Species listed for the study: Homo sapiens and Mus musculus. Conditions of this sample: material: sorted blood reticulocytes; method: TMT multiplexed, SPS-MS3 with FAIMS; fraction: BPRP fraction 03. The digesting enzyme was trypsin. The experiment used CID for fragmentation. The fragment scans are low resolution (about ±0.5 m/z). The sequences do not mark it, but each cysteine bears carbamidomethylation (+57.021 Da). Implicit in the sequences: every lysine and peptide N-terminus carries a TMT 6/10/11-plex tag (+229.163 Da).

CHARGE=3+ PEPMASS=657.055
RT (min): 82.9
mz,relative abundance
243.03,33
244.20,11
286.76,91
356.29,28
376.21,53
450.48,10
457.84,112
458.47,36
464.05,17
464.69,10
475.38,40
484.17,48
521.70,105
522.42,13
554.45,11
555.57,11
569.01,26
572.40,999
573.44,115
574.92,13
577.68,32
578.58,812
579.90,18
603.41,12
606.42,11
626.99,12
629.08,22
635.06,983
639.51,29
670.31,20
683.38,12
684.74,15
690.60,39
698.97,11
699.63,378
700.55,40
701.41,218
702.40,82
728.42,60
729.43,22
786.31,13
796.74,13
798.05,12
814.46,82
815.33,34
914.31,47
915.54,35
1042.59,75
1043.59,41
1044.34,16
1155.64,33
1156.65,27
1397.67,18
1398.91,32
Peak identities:
- 376.21: y1
- 475.38: y2
- 572.40: y3
- 286.76: y3(2+)
- 701.41: y4
- 814.46: y5
- 728.42: b5
- 457.84: b6(2+)
- 1042.59: b7
- 521.70: b7(2+)
- 1155.64: b8
- 578.58: b8(2+)
- 635.06: b9(2+)
- 699.63: b10(2+)
- 690.60: b10-H2O(2+)
- 573.44: y3 13C
- 702.40: y4 13C
- 729.43: b5 13C
- 815.33: y5 13C
- 1043.59: b7 13C
- 1156.65: b8 13C
First choice: GVNDLWQILEPVK
Reliability: very strong
Mods: only the fixed ones
Theoretical neutral mass: 1968.1450 Da
Intensity explained: 86%
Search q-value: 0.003
Precursor neutral mass: 1968.143 Da
Residues the ladder does not order: G1-L5